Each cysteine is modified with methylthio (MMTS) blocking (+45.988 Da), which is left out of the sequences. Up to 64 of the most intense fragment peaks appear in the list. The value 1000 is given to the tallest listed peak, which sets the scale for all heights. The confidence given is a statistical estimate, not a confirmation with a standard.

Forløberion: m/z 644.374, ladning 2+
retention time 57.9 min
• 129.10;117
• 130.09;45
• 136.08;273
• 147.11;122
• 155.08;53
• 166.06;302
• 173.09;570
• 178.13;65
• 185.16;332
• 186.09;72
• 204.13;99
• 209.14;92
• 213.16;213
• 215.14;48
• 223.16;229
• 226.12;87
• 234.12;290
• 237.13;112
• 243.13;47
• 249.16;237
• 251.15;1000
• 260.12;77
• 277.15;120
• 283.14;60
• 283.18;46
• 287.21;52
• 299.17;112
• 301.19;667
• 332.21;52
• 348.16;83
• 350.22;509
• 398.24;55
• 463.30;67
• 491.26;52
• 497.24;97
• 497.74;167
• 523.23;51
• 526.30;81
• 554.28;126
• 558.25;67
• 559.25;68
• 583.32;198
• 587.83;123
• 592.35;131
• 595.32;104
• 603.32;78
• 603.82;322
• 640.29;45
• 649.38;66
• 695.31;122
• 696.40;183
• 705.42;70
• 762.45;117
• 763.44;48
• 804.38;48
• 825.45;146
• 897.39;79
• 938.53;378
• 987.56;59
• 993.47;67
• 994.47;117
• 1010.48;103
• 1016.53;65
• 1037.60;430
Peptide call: LHVIELGPQPGK - 0.99
Mods: none | Formula: C59H98N16O16 | Intensity explained: 58% | Cleavages seen: 10 of 11 | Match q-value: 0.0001 | Taxon: Marchantia polymorpha | Observed mass: 1286.733 Da
What each peak is:
129.10  y1-H2O
130.09  y1-NH3
147.11  y1
155.08  internal-GP
185.16  internal-VI-CO
204.13  y2
209.14  internal-HV-CO
213.16  internal-VI
215.14  internal-IE-CO
223.16  a2
226.12  internal-PQ
237.13  internal-HV
243.13  internal-IE
251.15  b2
283.14  internal-GPQ
283.18  y3-H2O
301.19  y3
332.21  b3-H2O
350.22  b3
463.30  b4
526.30  y5
583.32  y6
587.83  y11 2+
592.35  b5
696.40  y7
705.42  b6
762.45  b7
825.45  y8
938.53  y9
987.56  b9
1037.60  y10

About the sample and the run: This sample is of Marchantia polymorpha origin. enzyme=trypsin. Tandem mass spectra were obtained on Orbitrap Exploris 480 by means of HCD fragmentation.